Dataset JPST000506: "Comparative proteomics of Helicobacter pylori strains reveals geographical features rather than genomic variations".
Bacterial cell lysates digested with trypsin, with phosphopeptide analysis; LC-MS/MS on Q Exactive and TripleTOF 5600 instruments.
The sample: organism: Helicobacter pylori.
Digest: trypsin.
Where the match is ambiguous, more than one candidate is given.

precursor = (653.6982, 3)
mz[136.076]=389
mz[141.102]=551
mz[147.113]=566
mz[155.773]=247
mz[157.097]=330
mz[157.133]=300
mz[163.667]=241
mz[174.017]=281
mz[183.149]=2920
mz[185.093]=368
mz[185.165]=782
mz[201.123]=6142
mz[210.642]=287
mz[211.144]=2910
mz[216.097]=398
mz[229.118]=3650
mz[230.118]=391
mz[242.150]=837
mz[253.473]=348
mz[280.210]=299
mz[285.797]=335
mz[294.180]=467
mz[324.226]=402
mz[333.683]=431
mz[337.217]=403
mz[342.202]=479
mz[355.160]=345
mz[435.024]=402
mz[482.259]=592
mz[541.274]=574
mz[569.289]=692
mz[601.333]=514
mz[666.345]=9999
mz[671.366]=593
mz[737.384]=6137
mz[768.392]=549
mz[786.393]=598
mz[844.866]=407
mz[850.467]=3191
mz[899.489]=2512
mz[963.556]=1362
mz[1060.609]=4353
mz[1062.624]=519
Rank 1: DLLQTTNLPLIAPSTSFK, confident
Modified residues: none | Formula: C89H147N21O28 | Theoretical neutral mass: 1958.0724 Da | Precursor mass error: +0.2 ppm | Intensity explained: 87% | Bonds covered: 12 of 17 | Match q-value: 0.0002 | Protein: Uncharacterized protein HP_1429 (HP_1429, O25971) | Species: Helicobacter pylori | Order taken from the database: D1-L2, Q4-N7, T15-S16
Assignments:
147.113 y1+
157.097 internal-PS-CO
183.149 internal-LP-CO
185.093 internal-PS
201.123 a2+
211.144 internal-LP
216.097 internal-TN
229.118 b2+
230.118 internal-QT
242.150 internal-LQ
294.180 y2+
324.226 internal-LPL
333.683 y6++
342.202 b3+
482.259 y4+
569.289 y5+
666.345 y6+
737.384 y7+
768.392 b7-H2O+
786.393 b7+
850.467 y8+
899.489 b8+
963.556 y9+
1060.609 y10+